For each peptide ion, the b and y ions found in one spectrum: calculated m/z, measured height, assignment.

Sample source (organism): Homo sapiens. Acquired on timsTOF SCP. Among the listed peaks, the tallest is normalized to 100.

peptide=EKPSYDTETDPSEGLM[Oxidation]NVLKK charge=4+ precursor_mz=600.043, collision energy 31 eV
275.208 66 y(2)
388.292 30 y(3)
431.265 38 y(7)(2+)
442.230 24 b(4)
459.776 37 y(8)(2+)
526.233 40 b(9)(2+)
567.813 34 y(10)(2+)
601.403 11 y(5)
616.339 100 y(11)(2+)
673.853 37 y(12)(2+)
720.320 27 b(6)
724.377 40 y(13)(2+)
748.439 20 y(6)
788.898 42 y(14)(2+)
821.368 38 b(7)
839.422 35 y(15)(2+)
918.544 31 y(8)
950.410 24 b(8)
1047.587 21 y(9)
1134.619 36 y(10)

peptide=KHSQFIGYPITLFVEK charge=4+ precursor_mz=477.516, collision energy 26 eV
276.155 39 y(2)
375.224 50 y(3)
481.248 46 b(8)(2+)
481.252 54 b(4)
522.292 33 y(4)
529.775 59 b(9)(2+)
628.320 34 b(5)
635.376 100 y(5)
736.424 53 y(6)
741.404 5 b(6)
798.426 59 b(7)
849.508 27 y(7)
961.489 48 b(8)

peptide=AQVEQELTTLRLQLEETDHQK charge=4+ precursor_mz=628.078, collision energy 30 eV
299.171 43 b(3)
412.230 62 y(3)
428.214 13 b(4)
443.699 50 y(7)(2+)
500.241 100 y(8)(2+)
556.273 19 b(5)
628.305 39 y(5)
685.315 31 b(6)
698.863 51 y(11)(2+)
755.405 69 y(12)(2+)
755.915 87 b(13)(2+)
757.348 32 y(6)
805.928 90 y(13)(2+)
856.452 63 y(14)(2+)
886.390 5 y(7)
899.447 70 b(8)
912.994 56 y(15)(2+)
977.516 45 y(16)(2+)

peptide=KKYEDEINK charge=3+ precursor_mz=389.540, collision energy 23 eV
257.197 67 b(2)
261.156 86 y(2)
374.240 89 y(3)
420.261 85 b(3)
455.711 35 y(7)(2+)
503.282 76 y(4)
519.759 92 y(8)(2+)
549.303 100 b(4)
618.309 37 y(5)
664.330 47 b(5)
793.373 94 b(6)
910.415 42 y(7)

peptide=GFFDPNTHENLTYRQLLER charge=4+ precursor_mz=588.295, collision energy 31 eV
407.748 51 y(6)(2+)
539.804 100 y(8)(2+)
596.346 45 y(9)(2+)
653.367 65 y(10)(2+)
658.388 42 y(5)
717.889 55 y(11)(2+)
786.418 46 y(12)(2+)
836.942 41 y(13)(2+)
893.963 53 y(14)(2+)
942.490 18 y(15)(2+)
967.463 33 b(16)(2+)

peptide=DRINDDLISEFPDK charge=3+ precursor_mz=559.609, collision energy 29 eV
250.135 47 b(4)(2+)
262.140 25 y(2)
359.193 75 y(3)
365.162 57 b(6)(2+)
499.262 38 b(4)
506.261 40 y(4)
521.762 4 b(9)(2+)
614.289 39 b(5)
635.304 40 y(5)
722.336 48 y(6)
729.316 100 b(6)
835.420 33 y(7)
842.400 71 b(7)